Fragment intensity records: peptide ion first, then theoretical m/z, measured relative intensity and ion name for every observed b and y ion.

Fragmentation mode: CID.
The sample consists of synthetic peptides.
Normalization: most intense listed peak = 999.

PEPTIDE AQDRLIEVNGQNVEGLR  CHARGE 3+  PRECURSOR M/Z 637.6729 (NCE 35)
peak 200.103 13 = b2; peak 237.637 9 = y4 2+; peak 287.171 7 = y5 2+; peak 288.203 61 = y2; peak 315.130 19 = b3; peak 344.193 52 = y6 2+; peak 345.224 480 = y3; peak 349.203 41 = b6 2+;
peak 408.222 197 = y7 2+; peak 413.725 130 = b7 2+; peak 436.733 167 = y8 2+; peak 463.259 431 = b8 2+; peak 471.231 66 = b4; peak 474.267 999 = y4; peak 493.754 208 = y9 2+; peak 520.280 281 = b9 2+;
peak 543.289 238 = y10 2+; peak 548.791 264 = b10 2+; peak 573.336 408 = y5; peak 584.315 71 = b5; peak 607.810 304 = y11 2+; peak 612.820 227 = b11 2+; peak 664.352 33 = y12 2+; peak 669.842 344 = b12 2+;
peak 687.378 758 = y6; peak 697.399 478 = b6; peak 719.376 787 = b13 2+; peak 783.897 428 = b14 2+; peak 798.944 48 = y14 2+; peak 812.408 135 = b15 2+; peak 815.437 207 = y7; peak 826.442 454 = b7;
peak 856.458 169 = y15 2+; peak 868.950 857 = b16 2+; peak 872.458 446 = y8; peak 920.487 9 = y16 2+; peak 925.510 321 = b8; peak 986.501 311 = y9; peak 1039.553 138 = b9; peak 1085.570 27 = y10;
peak 1096.575 29 = b10; peak 1214.612 11 = y11; peak 1224.633 22 = b11; peak 1338.676 1 = b12; peak 1437.745 1 = b13; peak 1623.808 2 = b15

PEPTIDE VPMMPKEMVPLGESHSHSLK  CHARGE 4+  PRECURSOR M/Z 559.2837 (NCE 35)
peak 191.111 1 = y5 3+; peak 197.128 18 = b2; peak 260.197 7 = y2; peak 286.164 1 = y5 2+; peak 308.823 3 = y8 3+; peak 327.830 11 = y9 3+; peak 328.169 11 = b3; peak 342.682 13 = b6 2+;
peak 347.229 9 = y3; peak 354.693 12 = y6 2+; peak 365.524 2 = y10 3+; peak 397.875 422 = y11 3+; peak 398.209 422 = y7 2+; peak 407.204 9 = b7 2+; peak 430.898 28 = y12 3+; peak 459.209 79 = b4;
peak 462.730 3 = y8 2+; peak 472.724 82 = b8 2+; peak 474.578 4 = y13 3+; peak 484.288 59 = y4; peak 491.241 65 = y9 2+; peak 517.593 5 = y14 3+; peak 522.258 178 = b9 2+; peak 547.783 35 = y10 2+;
peak 555.272 1 = b15 3+; peak 570.784 5 = b10 2+; peak 571.320 22 = y5; peak 584.282 9 = b16 3+; peak 592.642 129 = y16 3+; peak 596.309 999 = y11 2+; peak 627.326 11 = b11 2+; peak 636.322 141 = y17 3+;
peak 645.844 53 = y12 2+; peak 655.837 8 = b12 2+; peak 658.979 32 = b18 3+; peak 680.002 661 = y18 3+; peak 684.357 40 = b6; peak 696.674 25 = b19 3+; peak 708.379 18 = y6; peak 711.364 60 = y13 2+;
peak 720.358 41 = b13 2+; peak 763.874 4 = b14 2+; peak 775.885 48 = y14 2+; peak 795.411 15 = y7; peak 813.400 9 = b7; peak 832.404 1 = b15 2+; peak 875.920 1 = b16 2+; peak 888.459 57 = y16 2+;
peak 924.453 2 = y8; peak 944.440 42 = b8; peak 944.449 42 = b17 2+; peak 953.979 10 = y17 2+; peak 981.475 20 = y9; peak 987.965 4 = b18 2+; peak 1019.500 1 = y18 2+; peak 1043.509 76 = b9;
peak 1044.507 29 = b19 2+; peak 1094.559 2 = y10; peak 1191.612 4 = y11

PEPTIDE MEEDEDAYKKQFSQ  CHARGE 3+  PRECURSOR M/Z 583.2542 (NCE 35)
peak 234.108 19 = y2; peak 261.090 187 = b2; peak 319.169 1 = y5 2+; peak 381.177 7 = y3; peak 383.216 12 = y6 2+; peak 390.133 26 = b3; peak 464.748 10 = y7 2+; peak 505.160 25 = b4;
peak 556.216 11 = b9 2+; peak 557.780 40 = y9 2+; peak 620.264 10 = b10 2+; peak 622.301 93 = y10 2+; peak 634.202 8 = b5; peak 637.330 38 = y5; peak 679.815 164 = y11 2+; peak 684.293 7 = b11 2+;
peak 744.336 840 = y12 2+; peak 749.229 43 = b6; peak 757.827 9 = b12 2+; peak 765.425 17 = y6; peak 801.343 118 = b13 2+; peak 808.857 999 = y13 2+; peak 820.267 9 = b7; peak 928.489 9 = y7;
peak 983.330 8 = b8; peak 999.526 12 = y8; peak 1111.425 1 = b9; peak 1114.553 3 = y9; peak 1239.520 1 = b10; peak 1243.595 1 = y10; peak 1358.622 1 = y11

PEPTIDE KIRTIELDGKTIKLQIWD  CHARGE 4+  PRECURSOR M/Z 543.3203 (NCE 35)
peak 167.117 2 = b4 3+; peak 242.186 20 = b2; peak 247.825 1 = b6 3+; peak 250.171 2 = b4 2+; peak 306.713 8 = b5 2+; peak 320.124 122 = y2; peak 342.870 7 = b9 3+; peak 371.235 31 = b6 2+;
peak 382.229 5 = y9 3+; peak 385.568 14 = b10 3+; peak 398.287 21 = b3; peak 401.236 5 = y10 3+; peak 419.250 38 = b11 3+; peak 427.777 49 = b7 2+; peak 433.208 43 = y3; peak 439.578 9 = y11 3+;
peak 456.945 62 = b12 3+; peak 458.269 11 = y7 2+; peak 477.273 83 = y12 3+; peak 499.335 579 = b4; peak 508.792 32 = y8 2+; peak 513.801 28 = b9 2+; peak 520.287 11 = y13 3+; peak 537.338 6 = b14 3+;
peak 557.982 7 = y14 3+; peak 561.267 25 = y4; peak 577.848 145 = b10 2+; peak 580.024 45 = b15 3+; peak 591.665 15 = y15 3+; peak 601.351 245 = y10 2+; peak 612.419 227 = b5; peak 617.719 999 = b16 3+;
peak 628.372 35 = b11 2+; peak 643.698 37 = y16 3+; peak 658.864 37 = y11 2+; peak 674.351 243 = y5; peak 679.745 811 = b17 3+; peak 681.393 105 = y17 3+; peak 684.914 126 = b12 2+; peak 715.406 21 = y12 2+;
peak 741.462 32 = b6; peak 748.962 59 = b13 2+; peak 779.927 12 = y13 2+; peak 802.446 34 = y6; peak 805.504 36 = b14 2+; peak 836.469 3 = y14 2+; peak 854.546 15 = b7; peak 869.533 21 = b15 2+;
peak 915.530 28 = y7; peak 926.075 4 = b16 2+; peak 969.573 18 = b8; peak 1016.578 12 = y8; peak 1021.586 1 = y17 2+; peak 1026.594 7 = b9; peak 1154.689 1 = b10

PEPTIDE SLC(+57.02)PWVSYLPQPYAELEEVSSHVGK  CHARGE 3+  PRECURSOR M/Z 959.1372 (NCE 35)
peak 303.203 3 = y3; peak 357.201 9 = y7 2+; peak 361.154 40 = b3; peak 440.262 10 = y4; peak 458.207 9 = b4; peak 486.243 11 = y9 2+; peak 527.294 8 = y5; peak 607.307 10 = y11 2+;
peak 614.326 22 = y6; peak 642.825 5 = y12 2+; peak 644.286 35 = b5; peak 713.394 26 = y7; peak 724.357 11 = y13 2+; peak 743.354 128 = b6; peak 772.883 62 = y14 2+; peak 830.387 50 = b7;
peak 836.912 23 = y15 2+; peak 842.437 16 = y8; peak 885.439 385 = y16 2+; peak 941.981 212 = y17 2+; peak 993.450 30 = b8; peak 1023.513 172 = y18 2+; peak 1067.029 742 = y19 2+; peak 1084.563 18 = y10;
peak 1106.534 65 = b9; peak 1116.563 194 = y20 2+; peak 1203.587 8 = b10; peak 1209.602 32 = y21 2+; peak 1213.606 19 = y11; peak 1258.129 999 = y22 2+; peak 1284.643 17 = y12; peak 1287.104 12 = b22 2+;
peak 1336.639 15 = b23 2+; peak 1338.144 44 = y23 2+; peak 1428.698 6 = b12; peak 1447.706 1 = y13; peak 1544.759 7 = y14; peak 1769.870 19 = y16; peak 1791.841 3 = b15; peak 1882.954 3 = y17

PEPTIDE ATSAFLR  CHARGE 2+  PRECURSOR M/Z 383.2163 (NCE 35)
peak 173.092 308 = b2; peak 175.119 20 = y1; peak 260.124 10 = b3; peak 288.203 248 = y2; peak 297.174 79 = y5 2+; peak 331.161 63 = b4; peak 347.698 26 = y6 2+; peak 435.271 177 = y3;
peak 478.230 19 = b5; peak 506.309 97 = y4; peak 591.314 27 = b6; peak 593.341 999 = y5; peak 694.388 11 = y6

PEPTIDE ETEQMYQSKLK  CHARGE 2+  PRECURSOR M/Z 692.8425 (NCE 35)
peak 231.098 19 = b2; peak 260.197 163 = y2; peak 302.195 4 = y5 2+; peak 360.140 30 = b3; peak 383.727 2 = y6 2+; peak 388.292 78 = y3; peak 449.247 20 = y7 2+; peak 475.324 377 = y4;
peak 488.199 41 = b4; peak 513.276 221 = y8 2+; peak 563.248 15 = b9 2+; peak 577.797 454 = y9 2+; peak 603.382 390 = y5; peak 619.239 196 = b5; peak 619.790 196 = b10 2+; peak 628.321 411 = y10 2+;
peak 766.446 999 = y6; peak 782.303 87 = b6; peak 897.486 693 = y7; peak 910.361 72 = b7; peak 997.393 57 = b8; peak 1025.545 371 = y8; peak 1125.488 77 = b9; peak 1154.587 151 = y9;
peak 1238.572 277 = b10; peak 1255.635 13 = y10

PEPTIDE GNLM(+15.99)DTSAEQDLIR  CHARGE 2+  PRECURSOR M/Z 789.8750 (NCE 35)
peak 285.156 67 = b3; peak 288.203 130 = y2; peak 401.287 159 = y3; peak 432.191 172 = b4; peak 466.246 28 = y8 2+; peak 516.314 394 = y4; peak 547.218 124 = b5; peak 574.283 11 = y10 2+;
peak 644.373 545 = y5; peak 648.266 669 = b6; peak 704.343 814 = y12 2+; peak 735.298 213 = b7; peak 761.364 72 = y13 2+; peak 773.415 828 = y6; peak 806.335 102 = b8; peak 844.452 722 = y7;
peak 931.484 999 = y8; peak 935.378 139 = b9; peak 1032.532 532 = y9; peak 1063.436 157 = b10; peak 1147.559 788 = y10; peak 1178.463 109 = b11; peak 1291.547 128 = b12; peak 1294.594 254 = y11;
peak 1404.631 272 = b13; peak 1407.678 17 = y12

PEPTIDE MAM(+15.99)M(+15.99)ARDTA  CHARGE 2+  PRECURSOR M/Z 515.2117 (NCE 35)
peak 191.103 56 = y2; peak 203.085 92 = b2; peak 306.130 16 = y3; peak 350.120 42 = b3; peak 414.173 363 = y7 2+; peak 420.164 108 = b7 2+; peak 449.691 303 = y8 2+; peak 470.688 999 = b8 2+;
peak 497.156 482 = b4; peak 533.268 260 = y5; peak 568.193 37 = b5; peak 680.303 113 = y6; peak 724.294 39 = b6; peak 827.339 120 = y7; peak 839.321 89 = b7; peak 898.376 36 = y8

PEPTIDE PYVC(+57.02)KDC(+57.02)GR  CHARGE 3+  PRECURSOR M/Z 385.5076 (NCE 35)
peak 175.119 86 = y1; peak 232.140 60 = y2; peak 254.103 91 = y4 2+; peak 261.123 155 = b2; peak 318.150 53 = y5 2+; peak 324.662 70 = b5 2+; peak 360.192 157 = b3; peak 392.171 407 = y3;
peak 398.165 195 = y6 2+; peak 447.700 999 = y7 2+; peak 462.191 95 = b7 2+; peak 507.198 237 = y4; peak 520.222 122 = b4; peak 529.231 739 = y8 2+; peak 635.293 46 = y5; peak 648.317 61 = b5;
peak 763.344 1 = b6; peak 795.324 36 = y6

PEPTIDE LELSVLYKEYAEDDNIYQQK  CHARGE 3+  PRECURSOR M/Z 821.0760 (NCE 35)
peak 243.134 84 = b2; peak 275.171 67 = y2; peak 340.192 24 = y5 2+; peak 356.218 65 = b3; peak 397.214 22 = y6 2+; peak 403.230 185 = y3; peak 443.250 42 = b4; peak 454.727 19 = y7 2+;
peak 512.241 17 = y8 2+; peak 538.305 49 = b9 2+; peak 542.318 86 = b5; peak 566.293 999 = y4; peak 576.762 92 = y9 2+; peak 612.281 64 = y10 2+; peak 619.837 65 = b10 2+; peak 655.356 282 = b11 2+;
peak 655.403 282 = b6; peak 679.377 206 = y5; peak 693.812 95 = y11 2+; peak 719.877 108 = b12 2+; peak 758.334 215 = y12 2+; peak 777.390 184 = b13 2+; peak 793.420 503 = y6; peak 822.381 6 = y13 2+;
peak 834.904 16 = b14 2+; peak 891.925 436 = b15 2+; peak 908.447 218 = y7; peak 946.561 64 = b8; peak 948.467 987 = b16 2+; peak 960.455 679 = y15 2+; peak 1009.989 269 = y16 2+; peak 1023.474 331 = y8;
peak 1029.999 477 = b17 2+; peak 1053.505 553 = y17 2+; peak 1075.603 128 = b9; peak 1152.517 206 = y9; peak 1174.568 132 = y19 2+; peak 1223.554 80 = y10; peak 1238.667 125 = b10; peak 1309.704 132 = b11;
peak 1386.617 2 = y11; peak 1438.746 62 = b12; peak 1515.660 15 = y12; peak 1553.773 6 = b13; peak 1643.755 2 = y13; peak 1782.843 7 = b15; peak 1806.818 4 = y14